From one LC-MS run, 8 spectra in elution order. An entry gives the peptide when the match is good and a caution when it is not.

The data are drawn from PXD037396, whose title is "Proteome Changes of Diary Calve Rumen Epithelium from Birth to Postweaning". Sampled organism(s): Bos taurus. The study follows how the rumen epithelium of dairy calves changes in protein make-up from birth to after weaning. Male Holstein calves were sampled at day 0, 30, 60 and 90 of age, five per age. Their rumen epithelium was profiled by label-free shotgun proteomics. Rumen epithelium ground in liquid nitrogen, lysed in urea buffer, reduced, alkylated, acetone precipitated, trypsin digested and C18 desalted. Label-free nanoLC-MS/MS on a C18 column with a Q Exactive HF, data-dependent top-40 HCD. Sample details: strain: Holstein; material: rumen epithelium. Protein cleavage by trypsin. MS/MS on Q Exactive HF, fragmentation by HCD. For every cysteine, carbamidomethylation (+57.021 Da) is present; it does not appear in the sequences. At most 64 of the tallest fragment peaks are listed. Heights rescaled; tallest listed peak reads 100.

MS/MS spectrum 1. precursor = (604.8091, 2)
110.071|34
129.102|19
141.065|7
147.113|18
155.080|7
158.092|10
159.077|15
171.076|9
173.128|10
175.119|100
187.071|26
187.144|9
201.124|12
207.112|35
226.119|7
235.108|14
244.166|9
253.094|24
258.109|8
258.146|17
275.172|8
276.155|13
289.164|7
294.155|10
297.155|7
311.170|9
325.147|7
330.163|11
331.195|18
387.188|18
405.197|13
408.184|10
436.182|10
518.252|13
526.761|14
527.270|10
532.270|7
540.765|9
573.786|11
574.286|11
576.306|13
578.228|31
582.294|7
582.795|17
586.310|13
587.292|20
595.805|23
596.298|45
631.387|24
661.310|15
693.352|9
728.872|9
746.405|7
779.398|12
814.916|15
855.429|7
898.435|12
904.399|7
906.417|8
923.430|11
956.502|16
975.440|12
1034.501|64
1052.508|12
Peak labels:
175.119 y1+
1034.501 b9+
596.298 parent-NH3++
110.071 imm(H)
578.228 b5+
631.387 y5+
595.805 parent-H2O++
129.102 a2+
526.761 y8++
518.252 y8-NH3++
1052.508 y8+
898.435 y7-NH3+
158.092 y1-NH3+
294.155 b3+
906.417 b8+
Top candidate: VGHFDTLNKR with a sodium ion in place of a proton (+21.982 Da) (unlocalised)
Posterior probability: 90%

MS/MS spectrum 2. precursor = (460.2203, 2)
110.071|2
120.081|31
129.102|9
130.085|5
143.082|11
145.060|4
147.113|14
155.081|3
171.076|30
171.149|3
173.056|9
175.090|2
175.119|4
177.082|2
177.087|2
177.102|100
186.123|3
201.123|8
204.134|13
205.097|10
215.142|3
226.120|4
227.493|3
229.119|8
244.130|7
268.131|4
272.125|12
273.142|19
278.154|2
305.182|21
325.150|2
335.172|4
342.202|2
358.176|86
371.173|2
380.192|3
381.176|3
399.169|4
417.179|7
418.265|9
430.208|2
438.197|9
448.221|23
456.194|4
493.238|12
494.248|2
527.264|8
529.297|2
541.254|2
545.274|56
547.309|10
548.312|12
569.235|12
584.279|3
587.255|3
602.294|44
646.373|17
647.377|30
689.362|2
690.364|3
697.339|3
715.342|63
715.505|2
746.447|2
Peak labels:
177.102 a2+
358.176 y7++
715.342 y7+
545.274 y5+
602.294 y6+
120.081 imm(F)
171.076 internal-P(ox)G
448.221 y4+
273.142 y5++
147.113 y1+
569.235 internal-P(ox)GPP(ox)GM
143.082 internal-P(ox)G-CO
205.097 b2+
129.102 y1-H2O+
438.197 internal-P(ox)GPP(ox)G
130.085 y1-NH3+
335.172 y3+
399.169 internal-PP(ox)GM
268.131 internal-P(ox)GP
381.176 internal-P(ox)GPP(ox)
155.081 internal-GP
278.154 y2+
325.150 internal-GPP(ox)G
430.208 y4-H2O+
Top candidate: GFP(ox)GPP(ox)GMK
Posterior probability: 75%
Runners-up: something unlisted 25%

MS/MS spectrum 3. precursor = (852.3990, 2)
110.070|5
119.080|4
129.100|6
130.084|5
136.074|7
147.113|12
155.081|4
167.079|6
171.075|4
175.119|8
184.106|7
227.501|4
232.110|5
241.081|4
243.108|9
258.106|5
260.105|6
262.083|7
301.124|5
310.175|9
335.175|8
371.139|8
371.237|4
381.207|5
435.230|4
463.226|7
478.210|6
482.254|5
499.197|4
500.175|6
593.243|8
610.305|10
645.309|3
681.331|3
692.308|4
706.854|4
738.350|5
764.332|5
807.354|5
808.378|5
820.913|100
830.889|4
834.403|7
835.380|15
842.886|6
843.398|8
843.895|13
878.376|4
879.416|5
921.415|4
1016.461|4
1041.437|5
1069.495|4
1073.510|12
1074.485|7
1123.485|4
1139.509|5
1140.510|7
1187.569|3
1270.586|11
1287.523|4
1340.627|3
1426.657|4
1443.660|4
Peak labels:
843.895 parent-NH3++ M+1
147.113 y1+
1073.510 y9+
310.175 y2+
843.398 parent-NH3++
371.139 b3-NH3+
136.074 imm(Y)
500.175 b4-NH3+
842.886 parent-H2O++
129.100 y1-H2O+
260.105 b2+
130.084 y1-NH3+
482.254 y4+
879.416 y7+
808.378 y6+
232.110 a2+
381.207 y3+
110.070 imm(H)
1041.437 b9-NH3+
807.354 b7-NH3+
1426.657 y12-NH3+
1016.461 y8+
878.376 b8-NH3+
499.197 b4-H2O+
1443.660 y12+
645.309 y5+
Top candidate: QMQEIGHAYYTAYK picked at isotope +1
Posterior probability: 99%
Monoisotopic mass: 1701.7821 Da
Share of listed intensity explained: 34%
Residues the ladder does not order: Q1-M2, Q3-I5

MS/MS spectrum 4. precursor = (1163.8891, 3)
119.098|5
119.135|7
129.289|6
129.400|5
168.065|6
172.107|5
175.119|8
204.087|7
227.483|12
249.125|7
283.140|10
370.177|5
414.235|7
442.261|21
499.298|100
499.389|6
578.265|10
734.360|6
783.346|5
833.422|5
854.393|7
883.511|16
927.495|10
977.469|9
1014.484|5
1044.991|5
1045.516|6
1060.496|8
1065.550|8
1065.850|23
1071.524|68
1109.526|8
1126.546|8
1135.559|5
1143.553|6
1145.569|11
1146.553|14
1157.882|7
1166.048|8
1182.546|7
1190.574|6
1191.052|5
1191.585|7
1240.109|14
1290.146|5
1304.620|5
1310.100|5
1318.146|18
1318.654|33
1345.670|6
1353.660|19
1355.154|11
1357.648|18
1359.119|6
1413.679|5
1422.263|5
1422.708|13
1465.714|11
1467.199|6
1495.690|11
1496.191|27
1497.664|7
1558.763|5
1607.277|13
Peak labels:
499.298 y4+
1071.524 y28+++
1318.654 y22++ M+1
1496.191 b26++ M+1
442.261 y7++
1353.660 y23++
1318.146 y22++
883.511 y7+
1240.109 y20++
1495.690 b26++
1465.714 y25++
283.140 internal-PGQ
1109.526 b11+
1126.546 y18++
175.119 y1+
249.125 a2+
1157.882 parent-NH3+++
854.393 b8+
1190.574 y19++
1044.991 y17++
370.177 internal-PGQS
1413.679 y24-NH3++
783.346 b7+
Top candidate: FEPGQSHAGVVQYSHNQMQEHVDLRDPNIR picked at isotope +1
Posterior probability: 90%
Monoisotopic mass: 3487.6440 Da
Share of listed intensity explained: 57%
Residues the ladder does not order: F1-E2, P3-Q5, S6-H7, G9-V10, S14-D23, L24-D26, P27-I29

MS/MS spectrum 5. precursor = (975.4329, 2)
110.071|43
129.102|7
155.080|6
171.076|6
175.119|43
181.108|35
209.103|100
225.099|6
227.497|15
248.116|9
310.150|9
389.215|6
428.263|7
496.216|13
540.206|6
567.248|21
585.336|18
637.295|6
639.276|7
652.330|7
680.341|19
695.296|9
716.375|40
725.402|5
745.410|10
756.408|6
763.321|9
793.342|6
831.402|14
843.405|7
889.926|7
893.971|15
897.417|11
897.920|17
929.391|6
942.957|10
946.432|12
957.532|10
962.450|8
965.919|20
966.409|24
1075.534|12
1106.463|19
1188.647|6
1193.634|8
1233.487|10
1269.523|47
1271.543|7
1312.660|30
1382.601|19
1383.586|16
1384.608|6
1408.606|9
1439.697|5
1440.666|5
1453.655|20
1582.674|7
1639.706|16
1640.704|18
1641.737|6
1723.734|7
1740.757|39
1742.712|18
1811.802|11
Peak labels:
209.103 b2+
1269.523 y10+
110.071 imm(H)
175.119 y1+
716.375 y6+
1740.757 y15+
181.108 a2+
966.409 parent-NH3++
567.248 b6+
1453.655 y12+
965.919 parent-H2O++
1382.601 y11+
680.341 b7+
1106.463 y9+
1640.704 y14+ M+1
585.336 y5+
1639.706 y14+
831.402 y7+
496.216 b5+
946.432 y8+
1811.802 y16+
1233.487 b11+
310.150 b3+
843.405 b8+
1723.734 y15-NH3+
1582.674 y13+
929.391 y8-NH3+
389.215 y3+
Top candidate: HATGEAIYCDDMPVVDR picked at isotope +1
Posterior probability: 99%
Monoisotopic mass: 1947.8455 Da
Share of listed intensity explained: 66%
Residues the ladder does not order: P13-V14, V15-D16

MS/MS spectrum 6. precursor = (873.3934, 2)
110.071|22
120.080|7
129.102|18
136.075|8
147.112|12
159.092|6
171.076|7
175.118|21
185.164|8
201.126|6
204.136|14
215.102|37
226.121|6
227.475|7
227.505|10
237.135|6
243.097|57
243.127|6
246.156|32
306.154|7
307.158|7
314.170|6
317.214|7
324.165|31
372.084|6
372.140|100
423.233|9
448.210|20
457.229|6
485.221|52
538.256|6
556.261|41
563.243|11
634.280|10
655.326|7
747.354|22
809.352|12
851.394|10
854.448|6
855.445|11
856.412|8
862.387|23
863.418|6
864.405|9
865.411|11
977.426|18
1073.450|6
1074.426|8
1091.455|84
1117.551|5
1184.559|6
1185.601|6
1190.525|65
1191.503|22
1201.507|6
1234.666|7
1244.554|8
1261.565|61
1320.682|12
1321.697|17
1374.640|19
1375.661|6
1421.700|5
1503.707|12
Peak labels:
372.140 b3+
1091.455 y10+
1190.525 y11+
1261.565 y12+
243.097 b2+
485.221 b4+
556.261 b5+
215.102 a2+
246.156 y2+
862.387 y8+
747.354 y7+
175.118 y1+
448.210 y4+
1374.640 y13+
977.426 y9+
1503.707 y14+
563.243 y5+
634.280 y6+
1074.426 y10-NH3+
655.326 b6+
314.170 internal-ELA
1073.450 y10-H2O+
457.229 a4+
538.256 b5-H2O+
Top candidate: (+26)-SEELAVNDDLADSDAR
Posterior probability: 85%
Runners-up: something unlisted 15%
Monoisotopic mass: 1744.7752 Da
Share of listed intensity explained: 65%
Residues the ladder does not order: S1-E2, S13-D14

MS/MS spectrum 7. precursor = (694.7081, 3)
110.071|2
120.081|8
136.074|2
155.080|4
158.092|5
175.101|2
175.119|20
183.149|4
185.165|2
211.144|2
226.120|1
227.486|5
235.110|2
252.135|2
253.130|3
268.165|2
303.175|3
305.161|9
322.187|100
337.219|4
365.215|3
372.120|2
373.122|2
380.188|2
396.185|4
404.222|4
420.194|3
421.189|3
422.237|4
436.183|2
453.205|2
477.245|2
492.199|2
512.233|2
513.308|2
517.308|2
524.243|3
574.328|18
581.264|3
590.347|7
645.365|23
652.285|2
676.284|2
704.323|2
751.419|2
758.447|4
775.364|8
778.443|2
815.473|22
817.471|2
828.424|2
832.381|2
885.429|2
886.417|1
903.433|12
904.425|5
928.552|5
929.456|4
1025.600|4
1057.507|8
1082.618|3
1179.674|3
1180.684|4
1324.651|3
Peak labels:
645.365 y7+
815.473 y9+
175.119 y1+
574.328 y6+
903.433 b11+
775.364 b9+
1057.507 b13+
590.347 y13++
158.092 y1-NH3+
928.552 y10+
422.237 internal-PGPLG
183.149 internal-PL-CO
758.447 y8+
1025.600 y11+
396.185 b5+
155.080 internal-GP
1180.684 y13+ M+1
404.222 y4+
1082.618 y12+
1179.674 y13+
1324.651 b16+
524.243 b6+
581.264 b7+
303.175 y3+
365.215 internal-PGPL
252.135 internal-GPP
751.419 y17++
268.165 internal-GPL
513.308 y11++
211.144 internal-PL
885.429 b11-H2O+
453.205 internal-P(ox)GPQG
380.188 internal-PQGP
517.308 y5+
477.245 internal-PQGPP
832.381 b10+
886.417 b11-NH3+
Top candidate: GAP(ox)GPQGPPGAPGPLGIAGLTGAR
Posterior probability: 65%
Runners-up: GAPGP(ox)QGPPGAPGPLGIAGLTGAR 10%; something unlisted 25%
The fragments leave the site open.

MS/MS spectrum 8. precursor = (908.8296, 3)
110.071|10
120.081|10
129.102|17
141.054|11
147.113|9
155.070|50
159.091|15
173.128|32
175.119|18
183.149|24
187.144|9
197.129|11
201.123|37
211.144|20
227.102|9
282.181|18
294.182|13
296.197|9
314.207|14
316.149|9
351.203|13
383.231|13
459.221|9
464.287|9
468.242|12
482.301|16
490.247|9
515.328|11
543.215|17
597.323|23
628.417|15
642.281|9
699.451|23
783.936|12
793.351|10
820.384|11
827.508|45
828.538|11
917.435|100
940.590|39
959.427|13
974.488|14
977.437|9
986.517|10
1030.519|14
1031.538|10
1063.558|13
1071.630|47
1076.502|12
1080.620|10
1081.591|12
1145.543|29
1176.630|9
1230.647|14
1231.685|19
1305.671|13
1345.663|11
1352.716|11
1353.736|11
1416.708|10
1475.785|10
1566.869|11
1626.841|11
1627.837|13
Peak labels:
917.435 y8+
201.123 b2+
173.128 a2+
1145.543 y10+
597.323 internal-PIASID
282.181 internal-PIA
543.215 internal-PSGWD
129.102 y1-H2O+
482.301 b5-H2O+
159.091 imm(W)
1030.519 y9+
314.207 b3+
383.231 b4-H2O+
1627.837 y15+ M+1
820.384 y7+
1626.841 y15+
1345.663 y12+
1080.620 b11-H2O+
1416.708 y13+
296.197 b3-H2O+
490.247 y4+
147.113 y1+
316.149 internal-SID
459.221 y8++
Top candidate: SILSVLN(deam)GLTVPIASIDIPSGWDVEK
Posterior probability: 80%
Runners-up: something unlisted 20%